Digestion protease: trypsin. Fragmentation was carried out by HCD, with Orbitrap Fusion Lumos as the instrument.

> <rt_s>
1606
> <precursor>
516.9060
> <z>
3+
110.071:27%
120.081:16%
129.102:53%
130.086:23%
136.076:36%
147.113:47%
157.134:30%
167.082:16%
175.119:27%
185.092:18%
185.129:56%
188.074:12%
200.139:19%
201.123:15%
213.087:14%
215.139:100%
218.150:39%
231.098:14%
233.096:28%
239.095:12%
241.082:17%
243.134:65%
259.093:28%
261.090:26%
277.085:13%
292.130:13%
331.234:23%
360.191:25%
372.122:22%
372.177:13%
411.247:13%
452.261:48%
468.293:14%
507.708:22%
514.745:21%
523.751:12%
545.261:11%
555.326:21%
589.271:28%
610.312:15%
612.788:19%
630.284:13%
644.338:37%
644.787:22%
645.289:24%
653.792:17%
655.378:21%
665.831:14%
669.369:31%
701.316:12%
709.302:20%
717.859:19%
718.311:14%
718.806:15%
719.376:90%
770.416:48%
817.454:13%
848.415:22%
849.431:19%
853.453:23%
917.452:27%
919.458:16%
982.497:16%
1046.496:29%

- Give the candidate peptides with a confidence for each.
  1. IEEMEM[Oxidation]TNSHLAK (0.99)

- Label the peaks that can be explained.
  110.071	immonium H
129.102	y1-H2O
130.086	y1-NH3
147.113	y1
157.134	int LA-CO
185.129	int LA
200.139	y2-H2O
201.123	y2-NH3
215.139	a2
218.150	y2
231.098	int EE-CO
233.096	int EM-CO
241.082	int EE-H2O
243.134	b2
259.093	int EE
261.090	int EM
277.085	int EM[Oxidation]
331.234	y3
372.177	b3
468.293	y4
514.745	y9-H2O++
523.751	y9++
555.326	y5
589.271	y10++
644.787	y11-H2O++
645.289	y11-H2O++ iso1
653.792	y11++
669.369	y6
709.302	y12-H2O++
718.311	y12++
718.806	y12++ iso1
770.416	y7
853.453	y8-CH4SO
917.452	y8
982.497	y9-CH4SO
1046.496	y9

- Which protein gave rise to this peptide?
  Leucine-rich repeat flightless-interacting protein 2 (Lrrfip2, Q91WK0), residues 387 to 399.